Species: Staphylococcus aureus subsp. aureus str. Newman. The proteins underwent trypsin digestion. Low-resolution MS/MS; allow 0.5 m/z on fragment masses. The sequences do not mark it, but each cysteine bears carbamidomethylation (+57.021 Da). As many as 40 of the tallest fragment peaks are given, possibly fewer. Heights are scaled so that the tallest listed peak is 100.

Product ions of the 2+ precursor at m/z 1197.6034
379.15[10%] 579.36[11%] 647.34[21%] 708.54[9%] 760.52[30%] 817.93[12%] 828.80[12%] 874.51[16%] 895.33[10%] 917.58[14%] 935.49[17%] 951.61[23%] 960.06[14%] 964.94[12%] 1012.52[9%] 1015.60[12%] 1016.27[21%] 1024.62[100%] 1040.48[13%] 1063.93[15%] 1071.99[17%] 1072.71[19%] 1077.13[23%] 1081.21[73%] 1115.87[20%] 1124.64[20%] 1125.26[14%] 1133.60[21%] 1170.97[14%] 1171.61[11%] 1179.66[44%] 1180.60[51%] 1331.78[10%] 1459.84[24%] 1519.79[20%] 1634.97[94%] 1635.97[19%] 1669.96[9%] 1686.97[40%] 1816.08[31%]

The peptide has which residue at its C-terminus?
Lysine [K].

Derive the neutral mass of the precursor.
Using (m/z − 1.00728) × 2, the mass is 2393.192 Da.

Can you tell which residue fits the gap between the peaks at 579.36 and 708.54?
The spacing comes out at 129.18. That corresponds to glutamate (E), residue mass 129.04.

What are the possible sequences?
LQSHIENLQNRGEDIGNEISK (0.99)

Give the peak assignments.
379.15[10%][none] 579.36[11%][b5] 647.34[21%][y6] 708.54[9%][b6] 760.52[30%][y7] 817.93[12%][b14 2+] 828.80[12%][none] 874.51[16%][b15 2+] 895.33[10%][none] 917.58[14%][b8-H2O] 935.49[17%][b8] 951.61[23%][none] 960.06[14%][b17 2+] 964.94[12%][none] 1012.52[9%][none] 1015.60[12%][none] 1016.27[21%][none] 1024.62[100%][b18 2+ or y18-H2O 2+] 1040.48[13%][none] 1063.93[15%][b9] 1071.99[17%][none] 1072.71[19%][none] 1077.13[23%][y19 2+] 1081.21[73%][b19 2+] 1115.87[20%][none] 1124.64[20%][b20 2+] 1125.26[14%][none] 1133.60[21%][none] 1170.97[14%][none] 1171.61[11%][none] 1179.66[44%][none] 1180.60[51%][none] 1331.78[10%][y12] 1459.84[24%][y13] 1519.79[20%][b13] 1634.97[94%][b14] 1635.97[19%][b14 iso1] 1669.96[9%][y15-NH3] 1686.97[40%][y15] 1816.08[31%][y16]

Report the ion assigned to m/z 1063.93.
The peak at m/z 1063.93 comes from b9, that is, the first 9 residues (LQSHIENLQ), charge 1+.

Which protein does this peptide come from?
Uncharacterized protein (NWMN_1730, A0A0H3K972), residues 101 to 121.

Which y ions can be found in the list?
y6, y7, y12, y13, y15, y16 and y19.

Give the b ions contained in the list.
b5, b6, b8, b9, b13, b14, b15, b17, b19 and b20.